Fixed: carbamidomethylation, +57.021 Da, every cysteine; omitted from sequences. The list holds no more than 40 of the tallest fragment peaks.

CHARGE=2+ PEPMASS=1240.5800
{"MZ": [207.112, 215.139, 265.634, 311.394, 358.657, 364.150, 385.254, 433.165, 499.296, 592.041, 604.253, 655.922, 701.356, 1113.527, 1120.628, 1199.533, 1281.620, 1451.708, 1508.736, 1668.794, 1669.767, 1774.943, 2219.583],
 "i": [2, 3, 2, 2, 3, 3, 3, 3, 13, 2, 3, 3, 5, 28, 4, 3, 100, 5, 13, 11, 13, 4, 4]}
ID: ITSFESFCGGLPAPEWSDNPLR (confidence 0.90)
Chemical formula: C111H162N28O35S
Precursor error: -1.0 ppm
Share of listed intensity explained: 80%
Cleavages seen: 9 of 21
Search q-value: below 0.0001
Protein: Saccharopine dehydrogenase (aass-1, U4PFH6)
Measured neutral mass: 2479.145 Da
Assignments:
b(2)+	215.139
int SFE	364.150
y(3)+	385.254
y(4)+	499.296
y(6)+	701.356
y(9)+	1113.527
b(11)+	1199.533
y(11)+	1281.620
y(13)+	1451.708
y(14)+	1508.736
y(15)+	1668.794

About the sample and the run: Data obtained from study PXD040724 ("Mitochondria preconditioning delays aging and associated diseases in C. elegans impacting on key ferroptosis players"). Origin (species): Caenorhabditis elegans. Conditions of this sample: material: whole worms; extract: tryptic digest of worm lysate. The digestion used trypsin. Spectra from Q Exactive.